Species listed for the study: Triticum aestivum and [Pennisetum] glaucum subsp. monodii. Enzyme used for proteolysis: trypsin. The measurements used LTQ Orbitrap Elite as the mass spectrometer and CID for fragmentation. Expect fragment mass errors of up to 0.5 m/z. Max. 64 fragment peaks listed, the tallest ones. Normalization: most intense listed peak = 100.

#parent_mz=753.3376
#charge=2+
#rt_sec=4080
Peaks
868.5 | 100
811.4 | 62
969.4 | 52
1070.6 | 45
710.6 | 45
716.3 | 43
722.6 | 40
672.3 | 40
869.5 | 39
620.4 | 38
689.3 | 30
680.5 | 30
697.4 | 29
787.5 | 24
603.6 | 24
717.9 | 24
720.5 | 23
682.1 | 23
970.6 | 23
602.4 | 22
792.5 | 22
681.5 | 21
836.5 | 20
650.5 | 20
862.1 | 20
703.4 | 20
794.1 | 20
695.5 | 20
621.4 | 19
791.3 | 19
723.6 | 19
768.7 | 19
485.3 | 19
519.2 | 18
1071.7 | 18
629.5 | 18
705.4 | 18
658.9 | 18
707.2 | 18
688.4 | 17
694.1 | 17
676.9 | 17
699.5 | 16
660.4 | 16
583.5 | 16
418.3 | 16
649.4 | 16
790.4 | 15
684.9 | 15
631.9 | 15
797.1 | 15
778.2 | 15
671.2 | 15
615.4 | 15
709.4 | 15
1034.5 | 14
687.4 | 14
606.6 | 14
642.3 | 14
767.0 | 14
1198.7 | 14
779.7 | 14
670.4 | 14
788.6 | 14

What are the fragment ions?
y3 +YFR: 485.3
y5 +PD: 697.4
y7 +GG: 811.4
y8 +G: 868.5
y9 +T: 969.4
y10 +T: 1070.6
y12 +GA: 1198.7
b5-H2O: 418.3
b6-H2O: 519.2
b7-H2O: 620.4
b7-H2O M+1: 621.4
y8 M+1: 869.5
y9 M+1: 970.6
y10 M+1: 1071.7

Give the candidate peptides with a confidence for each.
  GSYGATTGGGPDYFR, 99%

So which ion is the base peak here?
The ion observed at m/z 868.5 is y8. It represents the last 8 residues (GGGPDYFR), charge 1+.

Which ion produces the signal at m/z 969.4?
The ion y9 accounts for m/z 969.4: the last 9 residues (TGGGPDYFR), charge 1+.

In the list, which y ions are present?
y3, y5, y7, y8, y9, y10 and y12.

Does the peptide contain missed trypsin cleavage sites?
No missed sites.